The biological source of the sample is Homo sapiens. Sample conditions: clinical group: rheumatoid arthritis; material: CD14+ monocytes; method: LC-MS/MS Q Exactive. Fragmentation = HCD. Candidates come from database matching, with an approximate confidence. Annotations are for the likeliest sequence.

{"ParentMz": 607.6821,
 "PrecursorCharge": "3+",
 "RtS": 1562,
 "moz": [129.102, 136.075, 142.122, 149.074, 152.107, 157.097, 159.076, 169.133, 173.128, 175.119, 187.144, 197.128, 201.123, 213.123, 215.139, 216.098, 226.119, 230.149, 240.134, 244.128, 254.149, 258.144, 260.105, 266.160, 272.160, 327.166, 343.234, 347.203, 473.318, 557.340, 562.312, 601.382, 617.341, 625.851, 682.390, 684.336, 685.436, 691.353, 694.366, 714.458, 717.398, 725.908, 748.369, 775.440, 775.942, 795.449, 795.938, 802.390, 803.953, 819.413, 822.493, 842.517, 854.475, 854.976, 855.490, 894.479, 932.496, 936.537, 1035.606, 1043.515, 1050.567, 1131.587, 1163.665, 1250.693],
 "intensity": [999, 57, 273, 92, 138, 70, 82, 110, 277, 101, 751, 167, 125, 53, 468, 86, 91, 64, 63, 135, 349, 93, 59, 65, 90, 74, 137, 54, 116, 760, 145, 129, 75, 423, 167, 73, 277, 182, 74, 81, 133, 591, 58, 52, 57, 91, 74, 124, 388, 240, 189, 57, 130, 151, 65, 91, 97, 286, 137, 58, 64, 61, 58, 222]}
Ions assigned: 129.102 internal-GV-CO, 157.097 internal-GV, 159.076 internal-TG, 173.128 internal-SI-CO, 187.144 a2, 197.128 b2-H2O, 201.123 internal-SI, 215.139 b2, 216.098 internal-SQ, 226.119 internal-GVS-H2O, 240.134 internal-TGV-H2O, 244.128 internal-GVS, 254.149 b3-H2O, 258.144 internal-TGV, 266.160 internal-HK, 272.160 b3, 347.203 y3, 557.340 y5, 617.341 y11-NH3++, 625.851 y11++, 682.390 y12++, 685.436 y6, 717.398 y13-NH3++, 725.908 y13++, 775.440 y14++, 775.942 y14++ 13C, 803.953 y15++, 822.493 y7, 854.475 y16++, 854.976 y16++ 13C, 936.537 y8, 1035.606 y9, 1163.665 y10, 1250.693 y11
Sequence: LTGVSISQVNHKPLRTA
Certainty: 99%
Modifications: none
Calculated monoisotopic mass: 1820.0268 Da
Error: -1.3 ppm
Explained intensity: 73%
Precursor neutral mass: 1820.024 Da